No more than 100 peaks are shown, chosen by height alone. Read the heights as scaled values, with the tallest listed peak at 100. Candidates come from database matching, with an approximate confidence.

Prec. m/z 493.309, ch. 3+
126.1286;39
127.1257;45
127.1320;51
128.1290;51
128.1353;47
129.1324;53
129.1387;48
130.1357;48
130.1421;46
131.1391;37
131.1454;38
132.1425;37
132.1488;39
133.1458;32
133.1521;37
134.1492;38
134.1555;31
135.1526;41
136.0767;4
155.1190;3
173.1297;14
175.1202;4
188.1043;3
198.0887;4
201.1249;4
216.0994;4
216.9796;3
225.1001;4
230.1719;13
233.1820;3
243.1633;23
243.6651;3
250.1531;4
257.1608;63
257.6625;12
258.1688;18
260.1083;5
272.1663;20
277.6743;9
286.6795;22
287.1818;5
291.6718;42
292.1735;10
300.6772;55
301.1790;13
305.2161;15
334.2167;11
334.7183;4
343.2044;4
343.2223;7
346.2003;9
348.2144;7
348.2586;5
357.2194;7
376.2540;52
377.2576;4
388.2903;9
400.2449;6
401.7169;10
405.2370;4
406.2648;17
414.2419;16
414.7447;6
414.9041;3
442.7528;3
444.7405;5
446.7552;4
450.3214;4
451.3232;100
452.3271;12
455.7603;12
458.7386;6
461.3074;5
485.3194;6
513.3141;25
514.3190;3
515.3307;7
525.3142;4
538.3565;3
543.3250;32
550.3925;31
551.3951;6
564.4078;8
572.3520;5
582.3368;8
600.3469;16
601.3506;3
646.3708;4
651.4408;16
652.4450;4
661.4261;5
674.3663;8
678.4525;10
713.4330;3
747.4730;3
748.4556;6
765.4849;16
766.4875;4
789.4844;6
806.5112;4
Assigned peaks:
mz,ion
451.3232,y1 +K(tmtpro)
550.3925,y2 +V
651.4408,y3 +T
765.4849,y4 +N
376.2540,b1 +(tmtpro)-A
513.3141,b2 +H
257.1608,b2²⁺
600.3469,b3 +S
300.6772,b3²⁺
713.4330,b4 +L
357.2194,b4²⁺
414.2419,b5²⁺ +N
747.4730,y4-H2O
748.4556,y4-NH3
543.3250,y7-NH3²⁺
582.3368,b3-H2O
291.6718,b3-H2O²⁺
348.2144,b4-H2O²⁺
405.2370,b5-H2O²⁺
455.7603,b6-H2O²⁺
348.2586,a1
485.3194,a2
572.3520,a3
173.1297,internal-SL-CO
188.1043,internal-NT-CO
198.0887,internal-NT-H2O
201.1249,internal-SL
216.0994,internal-NT
225.1001,internal-HS
305.2161,cleaved tag
126.1286,reporter
127.1257,reporter
127.1320,reporter
128.1290,reporter
128.1353,reporter
129.1324,reporter
129.1387,reporter
130.1357,reporter
130.1421,reporter
131.1391,reporter
131.1454,reporter
132.1425,reporter
132.1488,reporter
133.1458,reporter
133.1521,reporter
134.1492,reporter
134.1555,reporter
135.1526,reporter
257.6625,b2²⁺ iso1
292.1735,b3-H2O²⁺ iso1
301.1790,b3²⁺ iso1
377.2576,b1 iso1
414.7447,b5²⁺ iso1
452.3271,y1 iso1
514.3190,b2 iso1
551.3951,y2 iso1
601.3506,b3 iso1
652.4450,y3 iso1
766.4875,y4 iso1
Top candidate: (tmtpro)-AHSLNTVK(tmtpro) (0.99)
Calculated monoisotopic mass: 1476.8910 Da
Cleavages seen: 7 of 7
Protein: A-kinase anchor protein 10, mitochondrial (Akap10, O88845)
Protein positions: 171-178
Residues the ladder does not order: none

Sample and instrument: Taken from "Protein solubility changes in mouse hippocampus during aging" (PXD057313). Organism of origin: Mus musculus. Recorded for this sample: run type: fraction series; material: hippocampus; fraction: 6. Proteolysis was carried out with trypsin. Spectra from Orbitrap Exploris 480, fragmentation method HCD.